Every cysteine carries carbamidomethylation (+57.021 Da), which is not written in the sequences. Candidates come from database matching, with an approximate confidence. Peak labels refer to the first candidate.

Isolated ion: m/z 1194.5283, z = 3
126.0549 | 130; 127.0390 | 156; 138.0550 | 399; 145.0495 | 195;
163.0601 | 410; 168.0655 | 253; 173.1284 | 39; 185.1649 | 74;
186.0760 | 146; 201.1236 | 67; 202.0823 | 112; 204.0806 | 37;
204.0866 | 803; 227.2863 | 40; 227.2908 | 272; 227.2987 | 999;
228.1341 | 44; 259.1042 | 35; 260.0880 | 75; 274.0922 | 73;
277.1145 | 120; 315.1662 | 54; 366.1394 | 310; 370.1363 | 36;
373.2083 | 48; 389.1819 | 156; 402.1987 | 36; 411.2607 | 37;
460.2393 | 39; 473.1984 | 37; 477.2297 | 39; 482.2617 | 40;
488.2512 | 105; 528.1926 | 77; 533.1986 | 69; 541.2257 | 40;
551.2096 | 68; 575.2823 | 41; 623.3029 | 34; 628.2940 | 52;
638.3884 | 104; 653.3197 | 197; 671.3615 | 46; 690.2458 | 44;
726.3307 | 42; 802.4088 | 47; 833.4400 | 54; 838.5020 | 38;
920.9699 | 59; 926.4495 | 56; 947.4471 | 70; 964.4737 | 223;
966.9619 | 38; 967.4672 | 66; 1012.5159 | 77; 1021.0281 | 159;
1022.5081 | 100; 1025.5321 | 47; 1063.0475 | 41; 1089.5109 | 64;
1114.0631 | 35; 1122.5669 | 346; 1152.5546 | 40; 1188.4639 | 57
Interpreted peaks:
y4 482.2617
y6 726.3307
y8 926.4495
y9 1089.5109
y16^2 920.9699
b2 201.1236
b4 411.2607
b6 638.3884
b8 838.5020
a2 173.1284
HexNAc fragment 138.0550
HexNAc-2H2O 168.0655
HexNAc-H2O 186.0760
HexNAc 204.0866
HexHexNAc 366.1394
Hex2HexNAc 528.1926
Y0^2 1021.0281
Y1^2 1122.5669
int(IN) 228.1341
int(NIS) 315.1662
Proposed sequence: LSPINISLNYSLDESTFK carrying about 1541 Da of N-glycan of unsettled composition (confidence 90%)
Precursor neutral mass: 3580.563 Da

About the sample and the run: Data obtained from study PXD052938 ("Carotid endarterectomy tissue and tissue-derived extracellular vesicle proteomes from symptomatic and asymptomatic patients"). Taxon: Homo sapiens. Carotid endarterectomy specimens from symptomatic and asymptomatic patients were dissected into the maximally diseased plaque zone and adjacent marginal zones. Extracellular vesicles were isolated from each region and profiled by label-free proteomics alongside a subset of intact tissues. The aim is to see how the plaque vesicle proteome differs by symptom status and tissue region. Proteolysis: trypsin. Fragmentation was carried out by HCD, with Orbitrap Exploris 480 as the instrument.